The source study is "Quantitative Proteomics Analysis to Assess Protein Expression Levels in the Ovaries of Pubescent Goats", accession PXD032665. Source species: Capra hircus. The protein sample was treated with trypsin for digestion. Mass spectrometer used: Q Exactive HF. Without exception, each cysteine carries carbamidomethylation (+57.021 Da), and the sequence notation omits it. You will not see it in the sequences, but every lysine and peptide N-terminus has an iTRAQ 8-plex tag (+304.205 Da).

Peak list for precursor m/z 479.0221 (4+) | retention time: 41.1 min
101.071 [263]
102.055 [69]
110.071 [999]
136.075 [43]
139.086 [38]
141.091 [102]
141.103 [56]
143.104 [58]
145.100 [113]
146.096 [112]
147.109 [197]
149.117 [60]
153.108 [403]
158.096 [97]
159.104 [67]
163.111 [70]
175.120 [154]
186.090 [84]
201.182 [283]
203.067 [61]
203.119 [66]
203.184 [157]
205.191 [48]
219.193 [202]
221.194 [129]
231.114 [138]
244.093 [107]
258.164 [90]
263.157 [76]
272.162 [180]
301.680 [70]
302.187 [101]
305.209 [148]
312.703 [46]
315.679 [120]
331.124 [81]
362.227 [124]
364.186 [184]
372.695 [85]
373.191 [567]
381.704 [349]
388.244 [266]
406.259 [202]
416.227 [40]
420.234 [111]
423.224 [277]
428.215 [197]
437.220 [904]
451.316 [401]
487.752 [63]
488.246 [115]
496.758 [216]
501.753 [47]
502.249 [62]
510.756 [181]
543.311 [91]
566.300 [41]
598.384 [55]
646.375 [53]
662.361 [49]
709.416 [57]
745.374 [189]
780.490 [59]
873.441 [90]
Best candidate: THSDQFLVT[Dehydrated]FK
Confidence: 0.85
Modifications: dehydration on T9 | Calculated monoisotopic mass: 1912.0668 Da | Precursor mass error: -3.9 ppm | Share of listed intensity explained: 52% | Bond coverage: 9 of 10 | Measured neutral mass: 1912.059 Da
Interpreted peaks: 101.071 imm(Q), 110.071 imm(H), 203.067 internal SD, 203.119 internal T[Dehydrated]F-CO, 231.114 internal T[Dehydrated]F, 244.093 internal DQ, 263.157 b2-H2O 2+, 272.162 b2 2+, 305.209 cleaved tag, 315.679 b3 2+, 331.124 internal SDQ, 364.186 b4-H2O 2+, 373.191 b4 2+, 406.259 b1, 428.215 b5-H2O 2+, 437.220 b5 2+, 451.316 y1, 501.753 b6-H2O 2+, 510.756 b6 2+, 598.384 y2, 745.374 b4, 780.490 y4, 873.441 b5